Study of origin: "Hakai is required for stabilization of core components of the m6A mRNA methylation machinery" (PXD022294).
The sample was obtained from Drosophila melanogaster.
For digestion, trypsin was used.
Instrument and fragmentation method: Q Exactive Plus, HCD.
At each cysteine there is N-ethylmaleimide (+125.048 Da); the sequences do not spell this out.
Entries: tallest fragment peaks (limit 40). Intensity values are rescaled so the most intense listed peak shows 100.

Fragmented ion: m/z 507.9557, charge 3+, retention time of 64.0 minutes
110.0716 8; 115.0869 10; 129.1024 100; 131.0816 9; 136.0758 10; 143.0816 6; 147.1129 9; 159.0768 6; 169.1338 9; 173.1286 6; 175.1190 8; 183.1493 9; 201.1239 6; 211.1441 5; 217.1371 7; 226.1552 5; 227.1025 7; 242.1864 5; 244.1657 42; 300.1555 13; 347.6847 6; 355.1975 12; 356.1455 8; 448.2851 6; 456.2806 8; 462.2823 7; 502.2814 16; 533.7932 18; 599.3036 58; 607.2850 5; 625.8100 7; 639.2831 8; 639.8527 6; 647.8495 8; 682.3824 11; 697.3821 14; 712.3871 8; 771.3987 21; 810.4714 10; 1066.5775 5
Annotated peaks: y1 +K (147.1129), y2 +P (244.1657), y5 +PEE (599.3036), y5²⁺ (300.1555), y6 +I (712.3871), y9 +PEK (1066.5775), y9²⁺ (533.7932), y11²⁺ +VE (647.8495), y12²⁺ +V (697.3821), b4 (456.2806), b6 +PE (682.3824), b7 +K (810.4714), b8²⁺ +I (462.2823), b11²⁺ +PEE (639.8527), y1-H2O (129.1024), y2-H2O (226.1552), y3-H2O (355.1975), b2-NH3 (211.1441), prec-NH3³⁺ (502.2814), internal-EP (227.1025), internal-KI (242.1864), internal-EPE (356.1455)
Interpretation: KVVEPEKIPEEPK [99%]
Formula: C69H116N16O22 | Theoretical neutral mass: 1520.8450 Da | Mass error: +0.2 ppm | Intensity explained: 72% | Backbone bonds with an ion: 8 of 12 | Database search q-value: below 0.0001 | Source protein: Muscle-specific protein 300 kDa, isoform G (Msp300, M9MRJ4) | Species: Drosophila melanogaster | Order not fixed by the main ion series: V3-E4, P5-E6, P9-E11